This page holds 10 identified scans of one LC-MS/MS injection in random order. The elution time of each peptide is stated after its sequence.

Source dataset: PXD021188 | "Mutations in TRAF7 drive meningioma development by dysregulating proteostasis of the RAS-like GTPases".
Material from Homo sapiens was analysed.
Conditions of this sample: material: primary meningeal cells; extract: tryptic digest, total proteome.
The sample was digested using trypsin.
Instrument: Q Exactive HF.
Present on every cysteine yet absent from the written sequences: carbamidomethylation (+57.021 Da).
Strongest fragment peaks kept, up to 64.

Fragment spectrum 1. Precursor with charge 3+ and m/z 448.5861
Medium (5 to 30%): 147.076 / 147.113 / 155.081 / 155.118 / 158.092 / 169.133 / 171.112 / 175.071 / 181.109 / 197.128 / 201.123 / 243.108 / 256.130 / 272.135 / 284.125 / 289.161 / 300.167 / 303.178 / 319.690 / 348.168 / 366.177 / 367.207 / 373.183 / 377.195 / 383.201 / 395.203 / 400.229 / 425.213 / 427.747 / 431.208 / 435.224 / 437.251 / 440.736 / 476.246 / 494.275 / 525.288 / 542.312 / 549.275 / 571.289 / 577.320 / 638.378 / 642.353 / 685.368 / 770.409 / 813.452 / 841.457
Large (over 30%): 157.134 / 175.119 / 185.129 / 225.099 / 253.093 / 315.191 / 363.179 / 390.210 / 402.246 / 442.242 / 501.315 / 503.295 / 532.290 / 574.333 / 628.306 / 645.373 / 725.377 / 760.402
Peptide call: KRDLEQAISQR, probability 99%
Fragment matches:
* 175.119 = y(1)+
* 303.178 = y(2)+
* 390.210 = y(3)+
* 503.295 = y(4)+
* 574.333 = y(5)+
* 400.229 = b(3)+
* 642.353 = b(5)+
* 770.409 = b(6)+
* 841.457 = b(7)+
* 158.092 = y(1)-NH3+
* 373.183 = y(3)-NH3+
* 685.368 = y(6)-NH3+
* 383.201 = b(3)-NH3+
* 377.195 = b(6)-NH3++
* 813.452 = a(7)+
Retention time: 44.5 min

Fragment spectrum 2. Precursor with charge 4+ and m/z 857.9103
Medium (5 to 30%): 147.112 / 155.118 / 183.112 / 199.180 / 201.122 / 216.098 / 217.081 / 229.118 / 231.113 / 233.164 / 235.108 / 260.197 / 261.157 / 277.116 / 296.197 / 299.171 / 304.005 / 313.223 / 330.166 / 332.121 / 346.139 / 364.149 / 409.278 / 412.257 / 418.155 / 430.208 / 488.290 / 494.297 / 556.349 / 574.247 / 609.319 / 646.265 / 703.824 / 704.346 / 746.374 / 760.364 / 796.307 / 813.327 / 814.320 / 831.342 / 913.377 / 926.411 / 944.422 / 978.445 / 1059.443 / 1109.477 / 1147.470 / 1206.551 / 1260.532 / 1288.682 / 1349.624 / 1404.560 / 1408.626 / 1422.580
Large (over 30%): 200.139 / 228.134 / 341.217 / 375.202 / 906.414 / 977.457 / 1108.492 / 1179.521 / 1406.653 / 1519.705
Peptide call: LDTNSDGQLDFSEFLNLIGGLAMACHDSFLK, probability 99%
Fragment matches:
* 147.112 = y(1)+
* 260.197 = y(2)+
* 494.297 = y(4)+
* 609.319 = y(5)+
* 746.374 = y(6)+
* 906.414 = y(7)+
* 977.457 = y(8)+
* 1108.492 = y(9)+
* 1179.521 = y(10)+
* 1349.624 = y(12)+
* 1406.653 = y(13)+
* 703.824 = y(13)++
* 760.364 = y(14)++
* 229.118 = b(2)+
* 330.166 = b(3)+
* 646.265 = b(6)+
* 831.342 = b(8)+
* 944.422 = b(9)+
* 1059.443 = b(10)+
* 1206.551 = b(11)+
* 1422.580 = b(13)+
* 813.327 = b(8)-H2O+
* 814.320 = b(8)-NH3+
* 926.411 = b(9)-H2O+
* 201.122 = a(2)+
* 200.139 = int(LN-CO)
* 216.098 = int(TN)
* 217.081 = int(DT)
* 228.134 = int(LN)
* 233.164 = int(FL-CO)
* 235.108 = int(FS)
* 261.157 = int(FL)
* 277.116 = int(EF)
* 299.171 = int(GQL)
* 341.217 = int(LNL)
* 346.139 = int(FSE-H2O)
* 364.149 = int(FSE)
* 375.202 = int(FLN)
* 418.155 = int(DTNS)
Retention time: 150.3 min

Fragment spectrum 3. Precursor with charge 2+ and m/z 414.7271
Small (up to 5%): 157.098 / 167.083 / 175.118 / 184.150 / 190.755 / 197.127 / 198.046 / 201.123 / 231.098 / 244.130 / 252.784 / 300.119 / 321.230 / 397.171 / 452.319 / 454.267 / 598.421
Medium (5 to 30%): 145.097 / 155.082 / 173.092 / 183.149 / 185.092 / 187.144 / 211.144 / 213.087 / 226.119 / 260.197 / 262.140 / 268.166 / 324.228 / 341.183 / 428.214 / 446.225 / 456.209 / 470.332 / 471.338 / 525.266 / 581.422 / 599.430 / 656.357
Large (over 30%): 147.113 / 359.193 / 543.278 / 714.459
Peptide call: ATLPSPDK, probability 99%
Fragment matches:
* 147.113 = y(1)+
* 262.140 = y(2)+
* 359.193 = y(3)+
* 446.225 = y(4)+
* 543.278 = y(5)+
* 656.357 = y(6)+
* 173.092 = b(2)+
* 244.130 = y(2)-H2O+
* 341.183 = y(3)-H2O+
* 428.214 = y(4)-H2O+
* 525.266 = y(5)-H2O+
* 155.082 = b(2)-H2O+
* 268.166 = b(3)-H2O+
* 145.097 = a(2)+
* 157.098 = int(PS-CO)
* 167.083 = int(PS-H2O)
* 183.149 = int(LP-CO)
* 185.092 = int(PS)
* 211.144 = int(LP)
* 213.087 = int(PD)
* 300.119 = int(SPD)
* 397.171 = int(PSPD)
* 184.150 = int(LP-CO) iso1
Retention time: 46.2 min

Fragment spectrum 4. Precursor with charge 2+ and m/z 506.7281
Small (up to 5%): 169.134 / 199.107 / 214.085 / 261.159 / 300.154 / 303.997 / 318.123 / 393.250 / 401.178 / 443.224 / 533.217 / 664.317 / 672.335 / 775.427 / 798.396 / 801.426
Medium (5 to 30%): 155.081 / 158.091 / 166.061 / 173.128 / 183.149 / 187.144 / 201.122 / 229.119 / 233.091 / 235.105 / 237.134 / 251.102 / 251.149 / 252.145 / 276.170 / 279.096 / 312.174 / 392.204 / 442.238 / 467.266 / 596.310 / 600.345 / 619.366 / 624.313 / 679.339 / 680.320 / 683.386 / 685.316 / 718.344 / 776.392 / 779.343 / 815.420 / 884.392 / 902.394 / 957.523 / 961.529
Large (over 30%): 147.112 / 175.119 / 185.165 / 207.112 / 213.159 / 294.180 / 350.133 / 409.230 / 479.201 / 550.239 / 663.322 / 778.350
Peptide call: AYDLAGSCR, probability 99%
Fragment matches:
* 175.119 = y(1)+
* 479.201 = y(4)+
* 550.239 = y(5)+
* 663.322 = y(6)+
* 778.350 = y(7)+
* 235.105 = b(2)+
* 350.133 = b(3)+
* 158.091 = y(1)-NH3+
* 318.123 = y(2)-NH3+
* 533.217 = y(5)-NH3+
* 207.112 = a(2)+
* 300.154 = int(DLA)
Retention time: 49.6 min

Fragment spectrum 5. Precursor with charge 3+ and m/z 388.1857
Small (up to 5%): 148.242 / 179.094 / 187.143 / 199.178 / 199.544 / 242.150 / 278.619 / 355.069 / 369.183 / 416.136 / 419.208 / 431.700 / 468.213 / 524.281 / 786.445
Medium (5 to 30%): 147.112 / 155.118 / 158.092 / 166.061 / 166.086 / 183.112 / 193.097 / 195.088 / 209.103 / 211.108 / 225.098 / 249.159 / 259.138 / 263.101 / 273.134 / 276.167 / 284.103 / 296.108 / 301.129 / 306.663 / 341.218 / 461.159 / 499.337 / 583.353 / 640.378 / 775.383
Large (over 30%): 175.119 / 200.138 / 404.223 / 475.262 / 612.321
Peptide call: NLCYHAQTR, probability 99%
Fragment matches:
* 175.119 = y(1)+
* 276.167 = y(2)+
* 404.223 = y(3)+
* 475.262 = y(4)+
* 612.321 = y(5)+
* 306.663 = y(5)++
* 775.383 = y(6)+
* 468.213 = y(7)++
* 158.092 = y(1)-NH3+
* 259.138 = y(2)-NH3+
* 211.108 = b(2)-NH3+
* 200.138 = a(2)+
* 209.103 = int(HA)
* 273.134 = int(YH-CO)
* 301.129 = int(YH)
* 461.159 = int(CYH)
Retention time: 38.4 min

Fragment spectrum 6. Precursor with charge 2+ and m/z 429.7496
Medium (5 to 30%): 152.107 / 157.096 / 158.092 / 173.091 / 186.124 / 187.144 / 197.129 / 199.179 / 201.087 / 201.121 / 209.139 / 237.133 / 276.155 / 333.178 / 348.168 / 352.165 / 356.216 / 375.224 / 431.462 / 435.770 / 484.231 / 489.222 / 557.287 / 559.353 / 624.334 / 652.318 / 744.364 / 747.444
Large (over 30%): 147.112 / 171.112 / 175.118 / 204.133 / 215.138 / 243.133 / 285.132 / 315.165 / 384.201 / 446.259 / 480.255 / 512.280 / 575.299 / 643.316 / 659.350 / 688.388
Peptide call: GLELAEVK, probability 95%
Fragment matches:
* 147.112 = y(1)+
* 375.224 = y(3)+
* 446.259 = y(4)+
* 688.388 = y(6)+
* 171.112 = b(2)+
* 356.216 = int(LEL)
Retention time: 65.2 min

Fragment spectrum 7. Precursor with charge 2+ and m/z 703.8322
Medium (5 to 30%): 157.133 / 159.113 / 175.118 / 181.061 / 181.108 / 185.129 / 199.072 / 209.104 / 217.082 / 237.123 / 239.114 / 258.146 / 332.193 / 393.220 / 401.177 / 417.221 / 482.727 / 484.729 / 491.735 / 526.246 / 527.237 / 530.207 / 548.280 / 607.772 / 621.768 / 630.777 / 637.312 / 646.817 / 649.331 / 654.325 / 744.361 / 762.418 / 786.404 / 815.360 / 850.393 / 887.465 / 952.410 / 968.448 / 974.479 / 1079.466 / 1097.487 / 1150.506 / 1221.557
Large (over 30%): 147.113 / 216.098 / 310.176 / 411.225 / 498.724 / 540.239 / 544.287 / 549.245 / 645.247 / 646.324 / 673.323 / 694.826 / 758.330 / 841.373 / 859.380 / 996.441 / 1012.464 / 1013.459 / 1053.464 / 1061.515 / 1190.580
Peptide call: DEREDITHTYK, probability 99%
Fragment matches:
* 147.113 = y(1)+
* 310.176 = y(2)+
* 411.225 = y(3)+
* 548.280 = y(4)+
* 649.331 = y(5)+
* 762.418 = y(6)+
* 646.324 = y(10)++
* 401.177 = b(3)+
* 645.247 = b(5)+
* 758.330 = b(6)+
* 859.380 = b(7)+
* 996.441 = b(8)+
* 498.724 = b(8)++
* 1097.487 = b(9)+
* 549.245 = b(9)++
* 630.777 = b(10)++
* 393.220 = y(3)-H2O+
* 637.312 = y(10)-H2O++
* 841.373 = b(7)-H2O+
* 1079.466 = b(9)-H2O+
* 540.239 = b(9)-H2O++
* 621.768 = b(10)-H2O++
* 217.082 = a(2)+
* 968.448 = a(8)+
* 694.826 = p-H2O++
* 239.114 = int(TH)
Retention time: 44.3 min

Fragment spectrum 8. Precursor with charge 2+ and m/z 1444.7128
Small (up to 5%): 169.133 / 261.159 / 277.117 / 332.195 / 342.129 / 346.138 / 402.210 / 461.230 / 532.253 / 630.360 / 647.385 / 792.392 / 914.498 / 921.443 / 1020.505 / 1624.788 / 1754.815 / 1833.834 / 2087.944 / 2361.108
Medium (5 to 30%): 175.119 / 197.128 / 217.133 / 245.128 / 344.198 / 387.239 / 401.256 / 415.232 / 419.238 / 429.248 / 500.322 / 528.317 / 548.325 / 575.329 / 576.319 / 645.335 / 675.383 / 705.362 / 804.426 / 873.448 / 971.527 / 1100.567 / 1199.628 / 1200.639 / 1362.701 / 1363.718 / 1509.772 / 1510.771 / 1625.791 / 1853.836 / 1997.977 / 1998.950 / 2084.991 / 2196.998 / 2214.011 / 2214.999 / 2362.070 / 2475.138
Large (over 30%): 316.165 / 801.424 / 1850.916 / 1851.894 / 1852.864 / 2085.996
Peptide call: VPFALFESFPEDFYVEGLPEGVPFR, probability 99%
Fragment matches:
* 175.119 = y(1)+
* 419.238 = y(3)+
* 575.329 = y(5)+
* 801.424 = y(7)+
* 914.498 = y(8)+
* 971.527 = y(9)+
* 1100.567 = y(10)+
* 1199.628 = y(11)+
* 1362.701 = y(12)+
* 1509.772 = y(13)+
* 1624.788 = y(14)+
* 1997.977 = y(17)+
* 2084.991 = y(18)+
* 2361.108 = y(20)+
* 197.128 = b(2)+
* 344.198 = b(3)+
* 415.232 = b(4)+
* 528.317 = b(5)+
* 675.383 = b(6)+
* 804.426 = b(7)+
* 402.210 = y(3)-NH3+
* 2196.998 = y(19)-NH3+
* 873.448 = b(8)-H2O+
* 169.133 = a(2)+
* 387.239 = a(4)+
* 500.322 = a(5)+
* 316.165 = int(PFA)
* 332.195 = int(FAL)
* 342.129 = int(PED)
* 429.248 = int(PFAL)
* 576.319 = int(PFALF)
* 705.362 = int(PFALFE)
* 1200.639 = y(11)+ iso1
* 1510.771 = y(13)+ iso1
* 1625.791 = y(14)+ iso1
Retention time: 144.3 min

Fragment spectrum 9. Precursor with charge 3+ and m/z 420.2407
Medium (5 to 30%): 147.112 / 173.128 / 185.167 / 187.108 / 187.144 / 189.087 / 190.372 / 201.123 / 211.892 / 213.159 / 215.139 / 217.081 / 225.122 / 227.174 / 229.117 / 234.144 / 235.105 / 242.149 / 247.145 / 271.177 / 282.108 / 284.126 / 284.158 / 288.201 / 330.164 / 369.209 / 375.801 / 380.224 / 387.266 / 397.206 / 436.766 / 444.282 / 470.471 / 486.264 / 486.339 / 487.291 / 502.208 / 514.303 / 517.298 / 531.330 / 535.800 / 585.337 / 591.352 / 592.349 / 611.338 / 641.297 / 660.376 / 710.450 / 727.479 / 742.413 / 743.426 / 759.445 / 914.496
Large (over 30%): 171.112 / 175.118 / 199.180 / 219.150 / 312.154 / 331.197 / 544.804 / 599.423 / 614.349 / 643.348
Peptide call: GLDTLVESIRR, probability 99%
Fragment matches:
* 175.118 = y(1)+
* 531.330 = y(4)+
* 660.376 = y(5)+
* 759.445 = y(6)+
* 380.224 = y(6)++
* 436.766 = y(7)++
* 487.291 = y(8)++
* 544.804 = y(9)++
* 171.112 = b(2)+
* 514.303 = y(4)-NH3+
* 643.348 = y(5)-NH3+
* 742.413 = y(6)-NH3+
* 535.800 = y(9)-H2O++
* 312.154 = int(LDT-H2O)
* 330.164 = int(LDT)
* 486.264 = int(ESIR)
Retention time: 94.0 min

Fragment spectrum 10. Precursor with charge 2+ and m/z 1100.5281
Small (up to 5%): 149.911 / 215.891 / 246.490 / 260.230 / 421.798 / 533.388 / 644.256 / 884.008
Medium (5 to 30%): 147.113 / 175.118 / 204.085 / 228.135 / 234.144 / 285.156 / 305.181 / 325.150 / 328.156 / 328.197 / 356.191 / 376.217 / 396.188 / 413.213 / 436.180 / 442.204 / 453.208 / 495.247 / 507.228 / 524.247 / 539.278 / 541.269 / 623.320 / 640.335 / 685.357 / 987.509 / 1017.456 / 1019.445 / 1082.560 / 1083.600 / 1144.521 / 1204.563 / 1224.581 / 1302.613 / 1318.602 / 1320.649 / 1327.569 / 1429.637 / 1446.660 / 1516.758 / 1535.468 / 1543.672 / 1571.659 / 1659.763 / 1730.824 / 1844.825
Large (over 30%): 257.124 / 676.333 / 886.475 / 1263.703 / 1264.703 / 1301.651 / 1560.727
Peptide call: GAQVNAVNQNGCTPLHYAASK, probability 99%
Fragment matches:
* 147.113 = y(1)+
* 234.144 = y(2)+
* 305.181 = y(3)+
* 376.217 = y(4)+
* 539.278 = y(5)+
* 676.333 = y(6)+
* 886.475 = y(8)+
* 987.509 = y(9)+
* 1204.563 = y(11)+
* 1318.602 = y(12)+
* 1446.660 = y(13)+
* 1560.727 = y(14)+
* 1659.763 = y(15)+
* 1730.824 = y(16)+
* 1844.825 = y(17)+
* 257.124 = b(3)+
* 356.191 = b(4)+
* 541.269 = b(6)+
* 640.335 = b(7)+
* 1429.637 = y(13)-NH3+
* 1543.672 = y(14)-NH3+
* 453.208 = b(5)-NH3+
* 524.247 = b(6)-NH3+
* 623.320 = b(7)-NH3+
* 328.197 = a(4)+
* 228.135 = int(QV)
* 285.156 = int(VNA)
* 413.213 = int(AQVN)
Retention time: 66.2 min